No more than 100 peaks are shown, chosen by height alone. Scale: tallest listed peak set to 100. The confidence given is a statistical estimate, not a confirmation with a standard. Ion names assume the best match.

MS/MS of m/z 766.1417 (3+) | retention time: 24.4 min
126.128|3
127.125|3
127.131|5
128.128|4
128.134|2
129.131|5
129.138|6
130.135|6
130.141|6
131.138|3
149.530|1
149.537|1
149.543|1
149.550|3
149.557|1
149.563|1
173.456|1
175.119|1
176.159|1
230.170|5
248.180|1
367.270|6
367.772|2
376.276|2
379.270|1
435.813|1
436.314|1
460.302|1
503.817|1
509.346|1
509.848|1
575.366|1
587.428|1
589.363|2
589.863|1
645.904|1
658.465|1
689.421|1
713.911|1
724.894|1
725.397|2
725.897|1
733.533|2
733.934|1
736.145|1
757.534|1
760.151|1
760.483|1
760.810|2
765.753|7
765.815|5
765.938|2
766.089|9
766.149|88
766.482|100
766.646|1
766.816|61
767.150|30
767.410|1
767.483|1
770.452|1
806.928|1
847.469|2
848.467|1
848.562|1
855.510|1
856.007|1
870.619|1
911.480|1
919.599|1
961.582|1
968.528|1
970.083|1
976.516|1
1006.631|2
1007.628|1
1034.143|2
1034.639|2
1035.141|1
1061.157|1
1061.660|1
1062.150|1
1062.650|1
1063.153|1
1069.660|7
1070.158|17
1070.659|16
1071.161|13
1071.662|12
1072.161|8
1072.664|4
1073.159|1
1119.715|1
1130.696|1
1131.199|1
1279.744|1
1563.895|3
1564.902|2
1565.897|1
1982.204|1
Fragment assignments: 376.28 (y1) | 733.53 (y2) | 367.27 (y2(2+)) | 848.56 (y3) | 919.60 (y4) | 460.30 (y4(2+)) | 1006.63 (y5) | 503.82 (y5(2+)) | 1119.72 (y6) | 1279.74 (y7) | 713.91 (y8(2+)) | 770.45 (y9(2+)) | 855.51 (y11(2+)) | 587.43 (b1) | 658.47 (b2) | 757.53 (b3) | 379.27 (b3(2+)) | 870.62 (b4) | 435.81 (b4(2+)) | 509.35 (b5(2+)) | 589.36 (b6(2+)) | 645.90 (b7(2+)) | 689.42 (b8(2+)) | 1563.90 (b10) | 766.15 (p(3+)) | 230.17 (tag ion) | 126.13 (reporter) | 127.13 (reporter) | 127.13 (reporter) | 128.13 (reporter) | 128.13 (reporter) | 129.13 (reporter) | 129.14 (reporter) | 130.14 (reporter) | 130.14 (reporter) | 131.14 (reporter) | 367.77 (y2(2+) M+1) | 436.31 (b4(2+) M+1) | 509.85 (b5(2+) M+1) | 589.86 (b6(2+) M+1) | 766.48 (p(3+) M+1) | 766.82 (p(3+) M+2) | 767.15 (p(3+) M+3) | 856.01 (y11(2+) M+1) | 1007.63 (y5 M+1) | 1564.90 (b10 M+1) | 1565.90 (b10 M+2)
Peptide: (tmt)-K(tmt)AVIFC(cam)LSADK(tmt)K(tmt) (prob. 90%)
Chemical formula: C94[13C]16H186N20[15N]4O25S | Theoretical neutral mass: 2295.4160 Da | Intensity explained: 72% | Bonds covered: 11 of 11 | From protein: Destrin (DSTN, P60981) | Species: Homo sapiens | Precursor neutral mass: 2295.403 Da | Residues the ladder does not order: none

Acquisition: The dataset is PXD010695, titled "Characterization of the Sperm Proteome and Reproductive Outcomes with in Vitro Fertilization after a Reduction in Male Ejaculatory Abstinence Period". Species of origin: Homo sapiens. Experimental condition: material: sperm from semen; clinical group: normal. The digesting enzyme was trypsin. MS instrument: Orbitrap Fusion | fragmentation: HCD.